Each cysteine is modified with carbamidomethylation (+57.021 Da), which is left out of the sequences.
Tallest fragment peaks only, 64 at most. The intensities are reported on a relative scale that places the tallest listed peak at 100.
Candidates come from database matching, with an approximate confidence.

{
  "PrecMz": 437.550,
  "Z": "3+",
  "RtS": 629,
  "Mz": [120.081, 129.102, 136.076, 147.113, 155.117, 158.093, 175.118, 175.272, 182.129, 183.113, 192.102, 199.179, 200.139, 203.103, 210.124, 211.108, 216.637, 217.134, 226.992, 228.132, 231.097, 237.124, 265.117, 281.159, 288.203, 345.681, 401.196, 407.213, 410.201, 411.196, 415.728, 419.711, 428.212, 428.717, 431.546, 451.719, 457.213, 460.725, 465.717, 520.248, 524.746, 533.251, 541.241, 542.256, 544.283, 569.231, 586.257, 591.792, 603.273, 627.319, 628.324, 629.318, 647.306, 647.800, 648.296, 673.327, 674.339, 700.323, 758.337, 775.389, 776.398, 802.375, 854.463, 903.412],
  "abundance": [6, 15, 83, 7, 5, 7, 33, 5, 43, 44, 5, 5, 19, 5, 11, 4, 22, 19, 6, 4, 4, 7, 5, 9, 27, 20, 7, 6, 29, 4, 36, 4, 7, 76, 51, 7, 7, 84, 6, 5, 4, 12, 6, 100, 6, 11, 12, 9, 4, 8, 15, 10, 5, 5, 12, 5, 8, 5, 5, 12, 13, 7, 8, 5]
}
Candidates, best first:
- QVYTEEETRR (99%)
Chemical formula: C54H87N17O21 | Monoisotopic mass: 1309.6262 Da | Bond coverage: 8 of 9 | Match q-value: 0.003 | From protein: Plectin (PLEC, Q15149) | Species: Homo sapiens | Stretches of unproven order: T8-R9
Annotated peaks:
- 136.076: immonium Y
- 158.093: y1-NH3
- 175.118: y1
- 200.139: a2
- 203.103: TE-CO internal
- 210.124: b2-H2O
- 211.108: b2-NH3
- 216.637: y3++
- 228.132: b2
- 231.097: TE internal
- 237.124: YT-CO internal
- 265.117: YT internal
- 281.159: y4++
- 345.681: y5++
- 401.196: y6-H2O++
- 410.201: y6++
- 431.546: precursor-H2O+++
- 451.719: y7-H2O++
- 460.725: y7++
- 533.251: y8-H2O++
- 542.256: y8++
- 544.283: y4-NH3
- 591.792: y9++
- 603.273: b5-H2O
- 673.327: y5-NH3
- 802.375: y6-NH3
- 903.412: y7-NH3

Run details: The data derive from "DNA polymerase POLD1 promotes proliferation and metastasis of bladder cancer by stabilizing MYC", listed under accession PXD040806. Material from Homo sapiens was analysed. Sample details: strain: HEK 293T; material: cells; extract: anti-Flag immunoprecipitate. Protease for the digest: trypsin. Fragmentation by HCD; spectra measured on Orbitrap Exploris 480.